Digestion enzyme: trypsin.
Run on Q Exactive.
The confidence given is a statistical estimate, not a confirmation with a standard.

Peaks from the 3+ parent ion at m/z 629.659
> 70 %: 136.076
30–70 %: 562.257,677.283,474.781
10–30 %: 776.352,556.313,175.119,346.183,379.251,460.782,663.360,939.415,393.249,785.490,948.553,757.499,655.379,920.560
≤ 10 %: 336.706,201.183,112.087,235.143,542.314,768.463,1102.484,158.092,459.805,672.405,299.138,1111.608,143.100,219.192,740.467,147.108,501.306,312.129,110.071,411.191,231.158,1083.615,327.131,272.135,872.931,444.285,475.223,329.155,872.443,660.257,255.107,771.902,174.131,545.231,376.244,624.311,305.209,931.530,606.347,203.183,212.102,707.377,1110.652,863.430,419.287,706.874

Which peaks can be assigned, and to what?
112.087: Imm-R-NH3, 136.076: Imm-Y, 158.092: y1-NH3+, 175.119: y1+, 212.102: internal GPG, 231.158: b1++, 272.135: y2-NH3+, 299.138: internal YY-CO, 305.209: cleaved tag, 327.131: internal YY, 329.155: y3-NH3+, 336.706: b4++, 346.183: y3+, 393.249: b5++, 474.781: b6++, 475.223: y4+, 501.306: b2-NH3+, 545.231: y5-NH3+, 556.313: b7++, 562.257: y5+, 655.379: b4-NH3+, 660.257: y6-NH3+, 663.360: b9++, 672.405: b4+, 677.283: y6+, 706.874: b10++, 707.377: b10++ iso1, 757.499: a5+, 768.463: b5-NH3+, 776.352: y7+, 785.490: b5+, 920.560: a6+, 931.530: b6-NH3+, 939.415: y8+, 948.553: b6+, 1083.615: a7+, 1102.484: y9+, 1111.608: b7+

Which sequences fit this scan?
(+304.21)-RGPGLYYVDSEGNR, 0.99

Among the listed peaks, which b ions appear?
b1, b4, b5, b6, b7, b9 and b10.